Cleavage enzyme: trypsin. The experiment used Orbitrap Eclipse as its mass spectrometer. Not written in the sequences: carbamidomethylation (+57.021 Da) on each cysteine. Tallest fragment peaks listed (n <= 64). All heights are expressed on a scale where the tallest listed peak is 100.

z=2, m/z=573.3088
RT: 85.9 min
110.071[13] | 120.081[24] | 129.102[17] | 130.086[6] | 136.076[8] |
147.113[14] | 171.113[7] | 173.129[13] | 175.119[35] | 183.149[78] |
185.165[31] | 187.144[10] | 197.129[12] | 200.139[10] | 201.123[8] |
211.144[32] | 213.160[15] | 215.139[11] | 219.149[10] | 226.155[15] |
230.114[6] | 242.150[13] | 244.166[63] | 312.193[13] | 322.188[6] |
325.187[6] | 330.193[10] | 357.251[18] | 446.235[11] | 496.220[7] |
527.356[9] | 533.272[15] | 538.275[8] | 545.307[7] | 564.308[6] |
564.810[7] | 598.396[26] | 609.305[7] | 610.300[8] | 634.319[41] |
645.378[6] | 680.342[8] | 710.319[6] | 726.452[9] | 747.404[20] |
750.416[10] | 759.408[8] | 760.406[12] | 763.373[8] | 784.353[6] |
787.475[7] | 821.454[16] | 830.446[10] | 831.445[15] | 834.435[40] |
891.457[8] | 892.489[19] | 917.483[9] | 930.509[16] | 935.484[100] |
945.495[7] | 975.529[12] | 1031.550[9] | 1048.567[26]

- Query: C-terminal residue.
  Arginine (R).

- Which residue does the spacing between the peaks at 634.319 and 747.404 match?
  The spacing comes out at 113.085. That corresponds to leucine or isoleucine (L/I), residue mass 113.084.

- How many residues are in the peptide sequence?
  The peptide is 11 residues long.

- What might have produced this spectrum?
  PLTSLTSAAER
Est. probability: 90%
Also possible: none found

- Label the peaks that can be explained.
  173.13 (SL-CO internal); 175.12 (y1); 183.15 (a2); 187.14 (LT-CO internal); 197.13 (LT-H2O internal); 201.12 (SL internal); 211.14 (b2); 215.14 (LT internal); 230.11 (SAA internal); 312.19 (b3); 446.24 (y4); 533.27 (y5); 564.31 (prec-H2O++); 564.81 (prec-H2O++ M+1); 634.32 (y6); 747.40 (y7); 834.44 (y8); 917.48 (y9-H2O); 935.48 (y9); 1031.55 (y10-NH3); 1048.57 (y10)

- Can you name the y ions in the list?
  y1, y4, y5, y6, y7, y8, y9 and y10.

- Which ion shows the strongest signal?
  Peak m/z 935.484 -> y9: the last 9 residues (TSLTSAAER), charge 1+.